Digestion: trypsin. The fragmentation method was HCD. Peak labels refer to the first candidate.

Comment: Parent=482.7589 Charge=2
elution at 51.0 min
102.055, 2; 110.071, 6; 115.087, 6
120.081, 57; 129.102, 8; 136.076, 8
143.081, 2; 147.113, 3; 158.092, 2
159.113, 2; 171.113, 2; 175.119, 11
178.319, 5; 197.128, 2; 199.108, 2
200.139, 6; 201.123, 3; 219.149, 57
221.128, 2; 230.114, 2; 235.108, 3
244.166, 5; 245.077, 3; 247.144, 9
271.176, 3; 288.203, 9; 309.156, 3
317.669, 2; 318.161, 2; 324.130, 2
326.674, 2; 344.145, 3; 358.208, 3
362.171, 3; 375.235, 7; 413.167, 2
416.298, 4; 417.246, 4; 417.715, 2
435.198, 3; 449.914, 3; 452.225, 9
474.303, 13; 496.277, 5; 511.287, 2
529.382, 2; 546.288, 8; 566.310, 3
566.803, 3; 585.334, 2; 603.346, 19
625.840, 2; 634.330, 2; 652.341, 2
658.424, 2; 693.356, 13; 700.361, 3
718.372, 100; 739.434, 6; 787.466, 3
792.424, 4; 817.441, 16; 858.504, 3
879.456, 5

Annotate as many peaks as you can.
{"175.119": "y1", "288.203": "y2", "375.235": "y3", "474.303": "y4", "603.346": "y5", "718.372": "y6", "817.441": "y7", "247.144": "b2", "362.171": "b3", "158.092": "y1-NH3", "271.176": "y2-NH3", "358.208": "y3-NH3", "585.334": "y5-H2O", "700.361": "y6-H2O", "219.149": "a2", "201.123": "int. SI", "245.077": "int. DE", "344.145": "int. VDE", "102.055": "Imm-E", "120.081": "Imm-F"}

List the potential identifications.
FVDEVSIR - very high, 99%
Apparently also in the isolation window: KGEHLSVFEELR [z=3] - y3 417.246, b4 452.225, y4 546.288, b6 652.341, y5 693.356, y6 792.424, y7 879.456